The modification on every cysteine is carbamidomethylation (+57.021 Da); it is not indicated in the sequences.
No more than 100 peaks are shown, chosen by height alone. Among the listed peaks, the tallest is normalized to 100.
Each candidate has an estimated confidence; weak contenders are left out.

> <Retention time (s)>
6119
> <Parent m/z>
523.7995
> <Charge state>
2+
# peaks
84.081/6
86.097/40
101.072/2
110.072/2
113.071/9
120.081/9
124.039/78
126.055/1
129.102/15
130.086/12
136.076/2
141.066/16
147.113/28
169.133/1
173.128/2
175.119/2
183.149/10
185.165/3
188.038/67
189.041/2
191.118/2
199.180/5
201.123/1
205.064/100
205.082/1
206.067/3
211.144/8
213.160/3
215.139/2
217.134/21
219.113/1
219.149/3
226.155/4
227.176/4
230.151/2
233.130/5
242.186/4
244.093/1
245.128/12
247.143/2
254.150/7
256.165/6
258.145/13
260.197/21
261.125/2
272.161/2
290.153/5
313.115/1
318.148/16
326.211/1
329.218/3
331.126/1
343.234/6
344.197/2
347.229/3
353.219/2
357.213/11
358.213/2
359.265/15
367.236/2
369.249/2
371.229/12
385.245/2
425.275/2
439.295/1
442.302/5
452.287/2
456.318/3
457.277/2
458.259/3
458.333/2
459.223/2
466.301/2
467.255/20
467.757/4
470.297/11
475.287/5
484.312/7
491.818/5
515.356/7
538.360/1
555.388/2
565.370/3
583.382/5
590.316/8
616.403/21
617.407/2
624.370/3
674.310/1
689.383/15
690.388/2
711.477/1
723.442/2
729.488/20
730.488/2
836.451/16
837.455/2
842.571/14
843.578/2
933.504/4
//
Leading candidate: LPFVDQSIK
Assignment confidence: 99%
Could also be: none
Modified residues: none
Calculated monoisotopic mass: 1045.5808 Da
Bond coverage: 8 of 8
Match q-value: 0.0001
Protein: Uncharacterized protein (CELE_R07E5.7, Q21821)
Location: 65-73
Taxon: Caenorhabditis elegans
Neutral mass: 1045.584 Da
Order taken from the database: none
Interpreted peaks: 147.11 (y1) | 260.20 (y2) | 347.23 (y3) | 475.29 (y4) | 590.32 (y5) | 689.38 (y6) | 836.45 (y7) | 933.50 (y8) | 467.26 (y8++) | 211.14 (b2) | 457.28 (b4) | 129.10 (y1-H2O) | 130.09 (y1-NH3) | 242.19 (y2-H2O) | 329.22 (y3-H2O) | 458.26 (y4-NH3) | 183.15 (a2) | 313.12 (DQS-H2O internal) | 331.13 (DQS internal) | 344.20 (PFV internal) | 459.22 (PFVD internal) | 674.31 (PFVDQS internal) | 84.08 (imm. K-NH3) | 86.10 (imm. L/I) | 101.07 (imm. Q) | 120.08 (imm. F) | 467.76 (y8++ isotope) | 690.39 (y6 isotope) | 837.46 (y7 isotope)

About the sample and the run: Species in the dataset: Caenorhabditis elegans and Homo sapiens. Enzyme: trypsin. The instrument was Q Exactive HF, and the fragmentation method was HCD.